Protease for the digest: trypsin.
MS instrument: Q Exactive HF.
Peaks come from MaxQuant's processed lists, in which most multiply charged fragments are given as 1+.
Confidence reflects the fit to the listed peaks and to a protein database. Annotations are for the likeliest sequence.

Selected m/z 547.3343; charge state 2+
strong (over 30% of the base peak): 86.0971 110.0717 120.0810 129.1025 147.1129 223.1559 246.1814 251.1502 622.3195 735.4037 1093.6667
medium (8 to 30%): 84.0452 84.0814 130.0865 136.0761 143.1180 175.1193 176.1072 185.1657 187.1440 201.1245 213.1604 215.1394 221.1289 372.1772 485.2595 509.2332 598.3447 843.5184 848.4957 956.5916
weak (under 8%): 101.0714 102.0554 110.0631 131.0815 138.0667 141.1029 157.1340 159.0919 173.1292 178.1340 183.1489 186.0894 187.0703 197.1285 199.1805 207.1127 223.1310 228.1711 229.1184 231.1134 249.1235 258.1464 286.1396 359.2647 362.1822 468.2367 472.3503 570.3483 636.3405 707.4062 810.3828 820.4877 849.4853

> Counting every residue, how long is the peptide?
9 amino acid residues.

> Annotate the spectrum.
y1 +K (147.1129), y2 +V (246.1814), y3 +I (359.2647), y4 +L (472.3503), y7 +EEI (843.5184), b2 +HL (251.1502), b4 +EE (509.2332), b5 +I (622.3195), b6 +L (735.4037), b7 +I (848.4957), y1-H2O (129.1025), y1-NH3 (130.0865), y2-H2O (228.1711), b3-H2O (362.1822), a2 (223.1559), a6 (707.4062), a7 (820.4877), parent (1093.6667), internal-IV-CO (185.1657), internal-IV (213.1604), internal-LEE (372.1772), internal-LEEI (485.2595), immonium E-H2O (84.0452), immonium K-NH3 (84.0814), immonium L/I (86.0971), immonium E (102.0554), immonium H (110.0717)

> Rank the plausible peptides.
HLEEILIVK
Posterior probability: 99%
Lower-ranked matches: nothing close